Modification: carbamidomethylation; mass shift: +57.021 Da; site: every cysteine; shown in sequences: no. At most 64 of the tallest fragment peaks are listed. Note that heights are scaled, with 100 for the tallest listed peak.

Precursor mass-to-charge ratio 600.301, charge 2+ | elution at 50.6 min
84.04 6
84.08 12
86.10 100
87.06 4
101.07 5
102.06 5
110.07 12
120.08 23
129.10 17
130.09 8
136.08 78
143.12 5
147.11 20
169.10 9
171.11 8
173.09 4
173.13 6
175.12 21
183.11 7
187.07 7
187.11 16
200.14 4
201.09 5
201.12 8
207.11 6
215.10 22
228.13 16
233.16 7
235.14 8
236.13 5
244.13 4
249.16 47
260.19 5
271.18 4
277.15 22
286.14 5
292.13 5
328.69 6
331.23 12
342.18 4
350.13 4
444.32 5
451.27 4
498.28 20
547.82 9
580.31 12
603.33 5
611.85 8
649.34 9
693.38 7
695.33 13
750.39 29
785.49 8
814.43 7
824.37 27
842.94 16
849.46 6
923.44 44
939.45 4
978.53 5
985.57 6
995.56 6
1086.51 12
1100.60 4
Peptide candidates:
1. IYVEDEYIR 99%
Mods: none
Calculated monoisotopic mass: 1198.5870 Da
Bond coverage: 7 of 8
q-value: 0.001
Precursor neutral mass: 1198.587 Da
Peaks accounted for: imm E-18 84.04 | imm L/I 86.10 | imm E 102.06 | imm Y 136.08 | y1 175.12 | a2 249.16 | y2-17 271.18 | b2 277.15 | y3 451.27 | y4 580.31 | y5 695.33 | y6 824.37 | y7 923.44 | y8 1086.51

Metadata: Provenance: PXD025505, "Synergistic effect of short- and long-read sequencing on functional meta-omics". Recorded for this sample: organism: human gut metagenome; material: feces; clinical group: healthy; extract: protein fraction from sequential DNA/RNA/protein extraction, in-gel tryptic digest. The sample was digested using trypsin. Recorded on Q Exactive HF.